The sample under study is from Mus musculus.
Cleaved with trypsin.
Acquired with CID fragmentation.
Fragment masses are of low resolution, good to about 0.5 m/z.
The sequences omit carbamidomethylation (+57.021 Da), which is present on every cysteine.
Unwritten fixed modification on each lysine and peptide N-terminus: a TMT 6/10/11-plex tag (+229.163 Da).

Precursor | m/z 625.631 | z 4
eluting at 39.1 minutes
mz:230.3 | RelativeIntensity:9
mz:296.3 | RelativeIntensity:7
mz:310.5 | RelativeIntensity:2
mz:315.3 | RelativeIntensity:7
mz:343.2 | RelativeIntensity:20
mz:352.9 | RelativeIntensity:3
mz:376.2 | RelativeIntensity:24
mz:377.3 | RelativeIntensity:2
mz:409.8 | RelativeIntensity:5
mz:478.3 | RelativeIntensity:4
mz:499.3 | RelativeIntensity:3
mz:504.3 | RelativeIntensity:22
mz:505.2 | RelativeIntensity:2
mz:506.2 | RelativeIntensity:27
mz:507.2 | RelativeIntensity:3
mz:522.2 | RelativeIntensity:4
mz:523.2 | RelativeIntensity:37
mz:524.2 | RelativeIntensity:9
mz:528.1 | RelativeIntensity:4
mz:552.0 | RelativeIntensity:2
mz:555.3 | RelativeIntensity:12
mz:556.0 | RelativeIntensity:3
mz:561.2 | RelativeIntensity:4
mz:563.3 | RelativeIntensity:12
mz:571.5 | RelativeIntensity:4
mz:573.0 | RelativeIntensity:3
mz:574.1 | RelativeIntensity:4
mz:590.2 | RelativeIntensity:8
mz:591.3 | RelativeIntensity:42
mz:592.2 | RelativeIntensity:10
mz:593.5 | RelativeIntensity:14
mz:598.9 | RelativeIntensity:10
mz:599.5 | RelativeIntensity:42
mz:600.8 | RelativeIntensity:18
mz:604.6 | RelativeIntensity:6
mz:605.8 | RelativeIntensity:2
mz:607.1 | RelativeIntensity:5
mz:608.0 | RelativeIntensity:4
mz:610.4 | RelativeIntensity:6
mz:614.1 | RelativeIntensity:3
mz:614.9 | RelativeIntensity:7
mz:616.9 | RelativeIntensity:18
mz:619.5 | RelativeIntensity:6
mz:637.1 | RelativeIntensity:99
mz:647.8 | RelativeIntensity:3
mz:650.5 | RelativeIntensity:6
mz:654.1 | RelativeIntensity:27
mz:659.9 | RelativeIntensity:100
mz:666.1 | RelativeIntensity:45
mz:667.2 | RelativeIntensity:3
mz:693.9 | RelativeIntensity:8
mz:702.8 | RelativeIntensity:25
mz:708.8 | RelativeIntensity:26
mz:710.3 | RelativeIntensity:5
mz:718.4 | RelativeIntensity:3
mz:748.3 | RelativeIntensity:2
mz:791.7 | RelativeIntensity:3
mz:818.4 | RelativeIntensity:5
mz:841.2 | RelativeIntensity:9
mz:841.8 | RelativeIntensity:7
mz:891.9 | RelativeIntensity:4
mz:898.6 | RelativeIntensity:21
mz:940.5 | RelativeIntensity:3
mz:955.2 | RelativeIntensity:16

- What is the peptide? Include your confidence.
  - HGVPPPGKPVASVNISQK (near certain)

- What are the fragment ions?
  376.2 [y1], 377.3 [y1 13C], 504.3 [y2], 523.2 [b3], 524.2 [b3 13C], 591.3 [y3], 592.2 [y3 13C], 599.5 [b14^3], 659.9 [y15^3], 666.1 [b16^3], 708.8 [b17^3], 818.4 [y5], 898.6 [b14^2], 940.5 [y14^2], 955.2 [b15^2]

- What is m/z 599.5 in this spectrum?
  The ion b14^3 gives the peak at m/z 599.5; it corresponds to the first 14 residues (HGVPPPGKPVASVN), charge 3+.

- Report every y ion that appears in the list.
  y1, y2, y3, y5, y14 and y15.